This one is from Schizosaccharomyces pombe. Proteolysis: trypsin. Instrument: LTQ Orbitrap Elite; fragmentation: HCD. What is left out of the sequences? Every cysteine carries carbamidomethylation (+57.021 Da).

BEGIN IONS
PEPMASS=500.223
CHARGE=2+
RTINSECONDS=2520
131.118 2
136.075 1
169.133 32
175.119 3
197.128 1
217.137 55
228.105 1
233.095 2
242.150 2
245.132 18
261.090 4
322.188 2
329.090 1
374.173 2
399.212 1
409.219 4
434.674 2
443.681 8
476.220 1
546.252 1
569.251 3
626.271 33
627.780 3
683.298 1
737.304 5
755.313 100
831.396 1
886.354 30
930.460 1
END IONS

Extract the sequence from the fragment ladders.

Taking the precursor at m/z 500.223 with its charge of 2+, we get a neutral mass of 998.431 Da.

The y-ion series, read from the C-terminus, with a start of 19.018 (water plus a proton):
y1 175.119: +156.101 = R
y2 322.188: +147.069 = F
y3 409.219: +87.031 = S
y4 569.251: +160.032 = C(+57.02)
y5 626.271: +57.020 = G
y6 755.313: +129.042 = E
y7 886.354: +131.041 = M
Gap from the last y ion to MH+: 113.08 = L/I

With a proton (1.007) as the starting point, the b ladder from the N-terminus reads:
b2 245.132: +244.125 = a gap, perhaps F + P, or L/I + M
b3 374.173: +129.041 = E

The assignment is LMEGCSFR, and calculation gives its mass as 998.431 Da. Note that the steps do not separate L from I.

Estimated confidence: confident
Matched peaks: 175.119 = y1, 217.137 = a2, 233.095 = internal ME-CO, 245.132 = b2, 261.090 = internal ME, 322.188 = y2, 374.173 = b3, 409.219 = y3, 434.674 = y7-H2O²⁺, 443.681 = y7²⁺, 569.251 = y4, 626.271 = y5, 737.304 = y6-H2O, 755.313 = y6, 886.354 = y7